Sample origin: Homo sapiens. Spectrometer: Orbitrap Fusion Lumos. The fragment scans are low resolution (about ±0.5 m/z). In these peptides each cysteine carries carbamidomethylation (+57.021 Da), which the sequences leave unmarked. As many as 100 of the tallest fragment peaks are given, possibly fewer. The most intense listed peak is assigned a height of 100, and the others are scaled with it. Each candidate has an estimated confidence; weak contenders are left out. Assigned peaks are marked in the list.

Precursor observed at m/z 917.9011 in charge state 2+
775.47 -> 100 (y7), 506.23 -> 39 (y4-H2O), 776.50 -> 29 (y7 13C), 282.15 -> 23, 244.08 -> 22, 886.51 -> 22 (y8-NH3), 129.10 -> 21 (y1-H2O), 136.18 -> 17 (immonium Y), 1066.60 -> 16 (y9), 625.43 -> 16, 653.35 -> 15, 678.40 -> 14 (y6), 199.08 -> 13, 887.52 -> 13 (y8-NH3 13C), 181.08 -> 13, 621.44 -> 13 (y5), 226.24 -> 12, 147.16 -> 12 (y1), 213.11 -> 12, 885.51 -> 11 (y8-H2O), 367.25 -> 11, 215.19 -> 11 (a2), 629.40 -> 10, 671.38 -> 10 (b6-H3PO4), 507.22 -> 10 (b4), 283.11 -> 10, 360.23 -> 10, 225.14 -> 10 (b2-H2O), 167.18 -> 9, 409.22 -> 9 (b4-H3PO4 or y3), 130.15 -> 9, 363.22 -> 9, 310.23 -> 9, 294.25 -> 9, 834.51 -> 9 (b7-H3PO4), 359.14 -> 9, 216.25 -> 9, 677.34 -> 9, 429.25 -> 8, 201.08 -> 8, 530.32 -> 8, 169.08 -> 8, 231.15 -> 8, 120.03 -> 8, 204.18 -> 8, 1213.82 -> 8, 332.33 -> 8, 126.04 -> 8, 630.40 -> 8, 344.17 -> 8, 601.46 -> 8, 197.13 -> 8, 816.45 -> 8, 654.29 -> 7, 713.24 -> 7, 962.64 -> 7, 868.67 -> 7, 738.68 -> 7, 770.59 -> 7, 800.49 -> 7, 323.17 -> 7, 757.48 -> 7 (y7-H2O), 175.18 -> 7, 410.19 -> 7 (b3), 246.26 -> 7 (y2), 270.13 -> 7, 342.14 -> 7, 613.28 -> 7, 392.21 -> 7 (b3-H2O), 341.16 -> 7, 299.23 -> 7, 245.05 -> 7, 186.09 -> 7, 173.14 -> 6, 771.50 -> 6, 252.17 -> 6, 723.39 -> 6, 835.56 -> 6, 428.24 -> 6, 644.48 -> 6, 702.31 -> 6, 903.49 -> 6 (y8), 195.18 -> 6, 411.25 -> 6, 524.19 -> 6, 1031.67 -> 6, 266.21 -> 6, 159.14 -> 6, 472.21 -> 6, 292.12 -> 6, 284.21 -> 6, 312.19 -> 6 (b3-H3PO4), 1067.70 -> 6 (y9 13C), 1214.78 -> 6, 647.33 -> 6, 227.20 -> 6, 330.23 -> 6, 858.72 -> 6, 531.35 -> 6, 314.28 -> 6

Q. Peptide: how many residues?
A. 15 residues in total.

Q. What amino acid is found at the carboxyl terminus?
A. K (lysine).

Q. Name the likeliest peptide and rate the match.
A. ELS[Phospho]PDFYQPGPDYVK
Confidence: 0.99

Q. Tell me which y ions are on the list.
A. y1, y2, y5, y6, y7, y8 and y9.

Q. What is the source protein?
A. Junctophilin-1 (JPH1, Q9HDC5), residues 411 to 425.

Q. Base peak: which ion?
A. Ion y7 is the peak at m/z 775.47: the last 7 residues (PGPDYVK), charge 1+.

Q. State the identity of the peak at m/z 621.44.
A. At m/z 621.44: y5, corresponding to the last 5 residues (PDYVK), charge 1+.